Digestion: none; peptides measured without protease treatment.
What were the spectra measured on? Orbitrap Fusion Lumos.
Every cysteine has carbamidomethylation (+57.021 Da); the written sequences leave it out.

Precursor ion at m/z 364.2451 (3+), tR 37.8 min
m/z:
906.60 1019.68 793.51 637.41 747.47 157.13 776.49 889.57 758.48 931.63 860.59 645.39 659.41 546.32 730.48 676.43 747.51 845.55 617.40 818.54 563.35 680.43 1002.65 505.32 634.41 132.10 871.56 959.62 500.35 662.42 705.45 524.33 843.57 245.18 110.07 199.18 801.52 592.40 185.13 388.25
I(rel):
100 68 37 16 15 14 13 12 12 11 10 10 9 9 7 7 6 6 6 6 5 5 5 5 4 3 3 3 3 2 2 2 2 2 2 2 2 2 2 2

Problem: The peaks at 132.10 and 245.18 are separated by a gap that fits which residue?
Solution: That is a gap of 113.08, so it matches leucine or isoleucine (L/I) (residue mass 113.08).

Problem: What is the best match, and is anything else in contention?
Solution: ALLRHRVLL (prob. 99%)

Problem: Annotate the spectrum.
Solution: 132.10 is y1, 245.18 is y2, 500.35 is y4, 637.41 is y5, 793.51 is y6, 906.60 is y7, 1019.68 is y8, 185.13 is b2, 747.47 is b6, 959.62 is b8, 776.49 is y6-17, 889.57 is y7-17, 1002.65 is y8-17, 157.13 is a2, 931.63 is a8, 563.35 is int(LRHR), 110.07 is H immonium

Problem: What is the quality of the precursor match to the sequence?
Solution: Against the calculated m/z of 364.2451, the error is 0.0 ppm.

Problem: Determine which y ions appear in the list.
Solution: y1, y2, y4, y5, y6, y7 and y8.

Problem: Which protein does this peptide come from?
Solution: Transmembrane protein 268 (TMEM268, Q5VZI3, Homo sapiens), residues 173 to 181.

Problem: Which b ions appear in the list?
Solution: b2, b6 and b8.